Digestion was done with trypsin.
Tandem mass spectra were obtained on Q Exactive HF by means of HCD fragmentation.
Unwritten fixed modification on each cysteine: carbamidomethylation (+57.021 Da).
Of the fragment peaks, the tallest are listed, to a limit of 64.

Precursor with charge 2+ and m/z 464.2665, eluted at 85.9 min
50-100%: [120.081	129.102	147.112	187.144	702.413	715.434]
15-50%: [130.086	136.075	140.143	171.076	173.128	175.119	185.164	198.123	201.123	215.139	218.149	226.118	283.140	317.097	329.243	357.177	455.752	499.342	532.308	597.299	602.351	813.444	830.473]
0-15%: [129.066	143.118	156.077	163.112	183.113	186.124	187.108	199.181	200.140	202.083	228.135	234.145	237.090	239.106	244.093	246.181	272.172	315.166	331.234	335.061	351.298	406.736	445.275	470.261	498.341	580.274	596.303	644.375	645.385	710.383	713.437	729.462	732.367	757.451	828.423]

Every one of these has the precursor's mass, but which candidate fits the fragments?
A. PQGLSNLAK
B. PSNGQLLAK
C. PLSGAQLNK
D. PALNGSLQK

The answer is A.

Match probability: 99%
Annotated peaks: 147.112 = y1 | 218.149 = y2 | 331.234 = y3 | 445.275 = y4 | 532.308 = y5 | 645.385 = y6 | 702.413 = y7 | 830.473 = y8 | 226.118 = b2 | 283.140 = b3 | 597.299 = b6 | 710.383 = b7 | 129.102 = y1-H2O | 130.086 = y1-NH3 | 200.140 = y2-H2O | 201.123 = y2-NH3 | 813.444 = y8-NH3 | 406.736 = y8-H2O 2+ | 580.274 = b6-NH3 | 198.123 = a2 | 455.752 = parent-NH3 2+ | 315.166 = internal LSN